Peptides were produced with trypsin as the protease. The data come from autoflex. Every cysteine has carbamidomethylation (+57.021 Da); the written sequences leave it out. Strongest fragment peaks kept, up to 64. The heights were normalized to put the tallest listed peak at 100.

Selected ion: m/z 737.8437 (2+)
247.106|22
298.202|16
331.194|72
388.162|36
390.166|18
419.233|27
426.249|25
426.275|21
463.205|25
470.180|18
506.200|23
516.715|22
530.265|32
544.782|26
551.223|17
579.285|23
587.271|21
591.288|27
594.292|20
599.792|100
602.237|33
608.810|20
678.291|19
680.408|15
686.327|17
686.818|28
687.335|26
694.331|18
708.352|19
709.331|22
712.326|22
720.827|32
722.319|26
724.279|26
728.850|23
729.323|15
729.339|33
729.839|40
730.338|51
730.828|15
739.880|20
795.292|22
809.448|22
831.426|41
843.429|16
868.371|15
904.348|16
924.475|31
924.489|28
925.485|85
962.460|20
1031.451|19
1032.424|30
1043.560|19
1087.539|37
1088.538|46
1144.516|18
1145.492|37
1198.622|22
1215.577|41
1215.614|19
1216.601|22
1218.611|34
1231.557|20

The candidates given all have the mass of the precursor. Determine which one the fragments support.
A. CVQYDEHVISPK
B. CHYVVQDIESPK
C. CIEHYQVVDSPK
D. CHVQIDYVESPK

The answer is A. Count of matched b and y ions: 11 for A, 3 for B, 3 for C and 3 for D.

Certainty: 99%
What each peak is:
331.194 → y3
388.162 → b3
426.275 → y4-H2O
551.223 → b4
599.792 → y10-NH3++
680.408 → y6
728.850 → precursor-H2O++
729.339 → precursor-NH3++
729.839 → precursor-NH3++ 13C
730.338 → precursor-NH3++ 13C2
795.292 → b6
809.448 → y7
924.475 → y8
1087.539 → y9
1088.538 → y9 13C
1144.516 → b9
1215.614 → y10
1231.557 → b10